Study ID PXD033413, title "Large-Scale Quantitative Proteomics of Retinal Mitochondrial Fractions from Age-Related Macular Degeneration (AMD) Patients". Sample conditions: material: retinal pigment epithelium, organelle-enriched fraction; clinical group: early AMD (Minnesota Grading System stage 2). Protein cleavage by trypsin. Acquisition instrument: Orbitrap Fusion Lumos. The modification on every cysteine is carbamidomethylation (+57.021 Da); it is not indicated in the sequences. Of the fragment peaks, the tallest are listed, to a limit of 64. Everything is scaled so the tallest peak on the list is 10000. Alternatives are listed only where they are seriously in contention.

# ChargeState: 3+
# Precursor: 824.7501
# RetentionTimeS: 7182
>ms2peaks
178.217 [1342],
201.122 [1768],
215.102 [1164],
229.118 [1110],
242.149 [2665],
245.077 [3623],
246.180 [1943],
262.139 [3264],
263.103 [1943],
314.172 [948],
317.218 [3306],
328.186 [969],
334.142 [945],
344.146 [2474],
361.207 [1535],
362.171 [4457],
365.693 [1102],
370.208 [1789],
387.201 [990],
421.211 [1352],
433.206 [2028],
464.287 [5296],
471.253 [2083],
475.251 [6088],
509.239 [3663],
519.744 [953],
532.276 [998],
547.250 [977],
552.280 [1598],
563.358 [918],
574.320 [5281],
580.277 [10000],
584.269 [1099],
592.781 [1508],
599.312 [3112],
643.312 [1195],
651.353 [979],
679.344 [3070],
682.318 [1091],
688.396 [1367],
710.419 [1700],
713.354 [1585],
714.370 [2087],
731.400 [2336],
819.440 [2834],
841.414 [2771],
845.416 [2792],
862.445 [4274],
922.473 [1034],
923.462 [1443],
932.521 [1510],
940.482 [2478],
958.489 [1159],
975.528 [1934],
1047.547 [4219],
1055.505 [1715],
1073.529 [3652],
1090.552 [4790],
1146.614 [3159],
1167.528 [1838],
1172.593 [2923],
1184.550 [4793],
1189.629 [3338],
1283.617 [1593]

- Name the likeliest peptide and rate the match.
  LQQTQNQVDEVVDIMR[+0.9840]VNVDK
How sure: high

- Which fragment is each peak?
  y2 262.14, y3 361.21, y4 475.25, y5 574.32, y6 731.40, y7 862.45, y8 975.53, y9 1090.55, y10 1189.63, b2 242.15, b3 370.21, b4 471.25, b5 599.31, b6 713.35, b7 841.41, b8 940.48, b9 1055.51, b10 1184.55, b11 1283.62, y6-NH3 714.37, y7-NH3 845.42, y9-NH3 1073.53, y10-NH3 1172.59, b8-H2O 922.47, b8-NH3 923.46, b10-NH3 1167.53, int(EV-CO) 201.12, int(VD) 215.10, int(EV) 229.12, int(DE) 245.08, int(VVD) 314.17, int(EVV) 328.19, int(VDE) 344.15

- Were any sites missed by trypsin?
  No.

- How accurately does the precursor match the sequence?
  Computed m/z 824.7515, giving -1.7 ppm error.

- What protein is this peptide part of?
  Vesicle-associated membrane protein 3 (VAMP3, Q15836), residues 15 to 35.